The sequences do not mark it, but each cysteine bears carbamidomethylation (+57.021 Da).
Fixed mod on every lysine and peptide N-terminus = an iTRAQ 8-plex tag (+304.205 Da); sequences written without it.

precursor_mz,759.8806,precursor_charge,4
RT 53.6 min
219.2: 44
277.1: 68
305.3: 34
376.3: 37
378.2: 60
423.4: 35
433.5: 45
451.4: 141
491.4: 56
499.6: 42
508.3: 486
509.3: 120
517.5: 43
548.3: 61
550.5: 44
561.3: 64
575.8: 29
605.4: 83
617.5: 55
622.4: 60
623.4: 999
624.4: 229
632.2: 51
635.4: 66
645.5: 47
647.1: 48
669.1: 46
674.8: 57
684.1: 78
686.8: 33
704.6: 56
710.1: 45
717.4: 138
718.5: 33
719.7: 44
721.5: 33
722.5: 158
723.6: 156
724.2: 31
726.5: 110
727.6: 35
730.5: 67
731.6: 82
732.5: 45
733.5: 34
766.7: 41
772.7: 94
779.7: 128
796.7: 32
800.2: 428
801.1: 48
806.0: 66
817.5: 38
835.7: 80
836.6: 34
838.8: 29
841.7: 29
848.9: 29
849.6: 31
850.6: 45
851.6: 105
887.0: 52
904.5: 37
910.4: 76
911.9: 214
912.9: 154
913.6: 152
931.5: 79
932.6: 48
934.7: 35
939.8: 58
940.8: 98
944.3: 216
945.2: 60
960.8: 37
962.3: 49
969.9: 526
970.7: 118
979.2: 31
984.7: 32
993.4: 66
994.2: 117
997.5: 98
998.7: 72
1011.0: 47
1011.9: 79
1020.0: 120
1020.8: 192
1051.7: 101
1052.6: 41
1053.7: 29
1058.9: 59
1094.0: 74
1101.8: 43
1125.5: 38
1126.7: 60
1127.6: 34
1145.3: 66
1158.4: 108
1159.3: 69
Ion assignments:
ion	m/z
y6	910.4
y7	997.5
y8	1125.5
y9++	779.7
y12++	944.3
b2	548.3
b3	635.4
b7	1051.7
b13++	1020.8
b11-H2O++	731.6
b5 or y10++	835.7
b7 iso1	1052.6
Peptide call: QDSLSSEVDTLKQSCW(diox)DLER (highly likely, 85%)
Mods: dioxidation on W16
Chemical formula: C113[13C]14H206N34[15N]2O47S
Calculated mass: 3035.4967 Da
Matched intensity: 13%
Protein match: Golgin A3 (Golga3, D3ZLD5)
Protein positions: 459-478
Neutral mass: 3035.493 Da

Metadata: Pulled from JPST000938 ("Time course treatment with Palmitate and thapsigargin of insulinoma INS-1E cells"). The sample derives from Rattus rattus. Experimental condition: material: INS-1E insulinoma cells; strain: INS-1E. Proteolysis: trypsin. Instrument = LTQ Orbitrap Velos; fragmentation = CID. Fragment tolerance: 0.5 m/z.